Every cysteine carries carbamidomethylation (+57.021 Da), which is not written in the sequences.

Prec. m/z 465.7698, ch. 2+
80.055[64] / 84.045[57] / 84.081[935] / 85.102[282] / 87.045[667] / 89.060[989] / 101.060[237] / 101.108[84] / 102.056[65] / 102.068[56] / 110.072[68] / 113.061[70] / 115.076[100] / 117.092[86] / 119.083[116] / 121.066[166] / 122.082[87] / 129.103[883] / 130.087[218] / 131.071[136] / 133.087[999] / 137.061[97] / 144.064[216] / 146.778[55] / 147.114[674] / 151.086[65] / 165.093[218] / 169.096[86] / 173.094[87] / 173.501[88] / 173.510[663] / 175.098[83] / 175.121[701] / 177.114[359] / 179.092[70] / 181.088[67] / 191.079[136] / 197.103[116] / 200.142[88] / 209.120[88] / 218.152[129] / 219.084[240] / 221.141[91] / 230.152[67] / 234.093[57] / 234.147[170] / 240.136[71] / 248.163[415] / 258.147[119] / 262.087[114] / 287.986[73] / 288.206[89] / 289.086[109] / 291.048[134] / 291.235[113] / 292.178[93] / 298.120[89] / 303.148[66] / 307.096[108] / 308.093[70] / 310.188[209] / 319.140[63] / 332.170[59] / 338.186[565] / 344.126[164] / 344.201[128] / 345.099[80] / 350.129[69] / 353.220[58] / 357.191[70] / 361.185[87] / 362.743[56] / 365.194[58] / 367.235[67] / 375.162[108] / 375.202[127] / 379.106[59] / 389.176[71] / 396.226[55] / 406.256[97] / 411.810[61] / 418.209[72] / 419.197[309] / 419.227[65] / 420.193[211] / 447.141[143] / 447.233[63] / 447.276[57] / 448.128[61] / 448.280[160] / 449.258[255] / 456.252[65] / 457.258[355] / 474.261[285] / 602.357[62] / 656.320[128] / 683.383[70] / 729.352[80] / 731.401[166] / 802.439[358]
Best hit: KAEKPETK [confident, 99%]
PTMs: none; Elemental formula: C40H71N11O14; Theoretical neutral mass: 929.5182 Da; Explained intensity: 27%; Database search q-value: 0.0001; Protein: Ran-specific GTPase-activating protein 1 (YRB1, P41920); Residues: 33-40; Order not shown by the fragments: P5-E6
Explained peaks: 84.081 is imm. K-NH3; 129.103 is y1-H2O; 147.114 is y1; 248.163 is y2; 802.439 is y7; 457.258 is precursor-NH3++; 474.261 is y4; 130.087 is y1-NH3; 731.401 is y6; 200.142 is b2; 101.108 is a1; 683.383 is b6; 230.152 is y2-H2O; 102.056 is imm. E; 456.252 is y4-H2O; 602.357 is y5; 84.045 is imm. E-H2O

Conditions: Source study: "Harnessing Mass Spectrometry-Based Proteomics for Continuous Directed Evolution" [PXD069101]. Source species: Saccharomyces cerevisiae. The digesting enzyme was trypsin. The fragments were produced by HCD.